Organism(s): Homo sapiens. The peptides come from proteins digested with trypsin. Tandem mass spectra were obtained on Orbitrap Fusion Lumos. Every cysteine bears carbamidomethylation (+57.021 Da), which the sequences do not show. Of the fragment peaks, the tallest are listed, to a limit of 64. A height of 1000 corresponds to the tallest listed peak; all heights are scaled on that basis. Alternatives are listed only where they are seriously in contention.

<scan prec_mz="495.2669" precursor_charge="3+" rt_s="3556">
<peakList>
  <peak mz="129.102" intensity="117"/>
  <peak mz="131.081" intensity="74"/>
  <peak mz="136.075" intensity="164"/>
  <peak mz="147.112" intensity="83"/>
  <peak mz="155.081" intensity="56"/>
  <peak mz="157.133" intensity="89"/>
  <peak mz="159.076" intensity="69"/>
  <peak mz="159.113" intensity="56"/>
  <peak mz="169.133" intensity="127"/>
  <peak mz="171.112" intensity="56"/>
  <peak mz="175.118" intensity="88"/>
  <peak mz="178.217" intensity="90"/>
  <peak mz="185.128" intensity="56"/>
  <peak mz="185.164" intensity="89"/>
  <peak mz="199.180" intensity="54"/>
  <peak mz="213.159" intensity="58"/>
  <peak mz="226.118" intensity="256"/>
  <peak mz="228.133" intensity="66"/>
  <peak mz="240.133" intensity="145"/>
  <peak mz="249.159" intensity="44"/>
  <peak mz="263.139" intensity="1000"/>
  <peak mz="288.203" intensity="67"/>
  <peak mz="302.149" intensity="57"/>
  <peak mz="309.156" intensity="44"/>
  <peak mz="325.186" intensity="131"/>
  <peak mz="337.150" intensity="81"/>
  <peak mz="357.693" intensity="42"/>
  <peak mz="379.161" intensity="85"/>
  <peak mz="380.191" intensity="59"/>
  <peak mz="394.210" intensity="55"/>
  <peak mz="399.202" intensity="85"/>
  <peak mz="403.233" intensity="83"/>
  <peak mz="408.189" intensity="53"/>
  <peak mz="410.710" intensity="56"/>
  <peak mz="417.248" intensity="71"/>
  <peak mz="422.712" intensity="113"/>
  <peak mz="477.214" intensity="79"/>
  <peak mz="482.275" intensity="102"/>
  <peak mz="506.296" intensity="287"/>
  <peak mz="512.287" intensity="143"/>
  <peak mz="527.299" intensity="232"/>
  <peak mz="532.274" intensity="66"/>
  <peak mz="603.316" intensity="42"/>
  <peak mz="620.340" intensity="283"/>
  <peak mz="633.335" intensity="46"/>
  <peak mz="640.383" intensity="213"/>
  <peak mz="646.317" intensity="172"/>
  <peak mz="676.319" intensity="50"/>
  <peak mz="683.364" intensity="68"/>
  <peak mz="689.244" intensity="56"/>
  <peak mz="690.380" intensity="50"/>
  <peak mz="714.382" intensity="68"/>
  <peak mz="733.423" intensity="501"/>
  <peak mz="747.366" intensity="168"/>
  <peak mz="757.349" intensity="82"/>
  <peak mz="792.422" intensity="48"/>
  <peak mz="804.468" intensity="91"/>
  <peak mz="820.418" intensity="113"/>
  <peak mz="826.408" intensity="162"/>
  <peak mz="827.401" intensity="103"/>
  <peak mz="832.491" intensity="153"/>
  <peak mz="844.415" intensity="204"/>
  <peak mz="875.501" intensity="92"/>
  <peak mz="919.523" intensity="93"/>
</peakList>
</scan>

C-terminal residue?
L/I, leucine or isoleucine.

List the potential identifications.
{"KPPGFLPTNEDRL": "99%"}

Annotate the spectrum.
ion	m/z
y2	288.203
internal PGF	302.149
internal PPGF	399.202
y3	403.233
y7++	422.712
internal PPGFL	512.287
b5	527.299
y4	532.274
b6	640.383
y5	646.317
y6	747.366
y7-H2O	826.408
y7	844.415

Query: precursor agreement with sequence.
Using the theoretical m/z of 495.2683, one obtains an error of -2.8 ppm.

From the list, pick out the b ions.
b5 and b6.

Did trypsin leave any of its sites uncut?
The missed-cleavage count is 1, with no cut after R12.